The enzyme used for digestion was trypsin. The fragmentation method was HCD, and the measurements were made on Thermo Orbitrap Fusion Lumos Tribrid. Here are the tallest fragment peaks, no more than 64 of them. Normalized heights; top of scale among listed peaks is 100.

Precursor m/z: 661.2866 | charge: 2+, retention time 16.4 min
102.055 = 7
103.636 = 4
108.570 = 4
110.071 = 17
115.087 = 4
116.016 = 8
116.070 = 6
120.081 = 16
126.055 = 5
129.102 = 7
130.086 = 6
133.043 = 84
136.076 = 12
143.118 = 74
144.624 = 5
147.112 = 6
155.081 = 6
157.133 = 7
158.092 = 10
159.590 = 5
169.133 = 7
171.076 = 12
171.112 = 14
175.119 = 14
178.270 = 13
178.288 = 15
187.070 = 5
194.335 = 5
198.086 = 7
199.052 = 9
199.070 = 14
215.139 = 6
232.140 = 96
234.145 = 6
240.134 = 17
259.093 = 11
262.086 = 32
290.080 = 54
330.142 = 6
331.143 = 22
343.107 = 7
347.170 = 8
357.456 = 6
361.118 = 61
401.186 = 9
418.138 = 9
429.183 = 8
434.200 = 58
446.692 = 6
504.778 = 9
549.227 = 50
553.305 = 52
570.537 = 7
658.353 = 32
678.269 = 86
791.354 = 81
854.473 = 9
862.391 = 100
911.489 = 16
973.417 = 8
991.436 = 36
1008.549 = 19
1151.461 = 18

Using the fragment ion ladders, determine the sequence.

The precursor ion at m/z 661.2866 carries charge 2+, so its neutral mass is 1320.559 Da.

y series, read from the C-terminus, beginning at water plus a proton (19.018):
y1 175.119: +156.101 = R
y2 232.140: +57.021 = G
y3 347.170: +115.030 = D
y4 434.200: +87.030 = S
y5 549.227: +115.027 = D
y6 678.269: +129.042 = E
y7 791.354: +113.085 = L/I
y8 862.391: +71.037 = A
y9 991.436: +129.045 = E
y10 1151.461: +160.025 = C(+57.02)
Subtract the last y ion from the whole peptide (MH+): 170.10 = a gap consistent with A + V, or G + L/I

b-ion ladder, read starting at the N-terminus, from a single proton (1.007):
b2 171.112: +170.105 = a gap consistent with A + V, or G + L/I
b3 331.143: +160.031 = C(+57.02)

That gives {170.105}C(+57.02)EALEDSDGR; these steps do not settle the rest. Read L as L or I.

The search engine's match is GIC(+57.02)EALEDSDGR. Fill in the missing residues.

- GI: calculated 170.106, observed 170.105
Peptide mass: 1320.562 Da (calculated).

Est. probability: 99%
Fragment annotation: 175.12 y1, 232.14 y2, 347.17 y3, 434.20 y4, 549.23 y5, 678.27 y6, 791.35 y7, 862.39 y8, 991.44 y9, 1151.46 y10, 171.11 b2, 331.14 b3, 158.09 y1-NH3, 330.14 y3-NH3, 973.42 y9-H2O, 143.12 a2, 262.09 internal-C(+57.02)E-CO, 290.08 internal-C(+57.02)E, 343.11 internal-C(+57.02)EA-H2O, 361.12 internal-C(+57.02)EA, 102.06 immonium E, 133.04 immonium C(cam)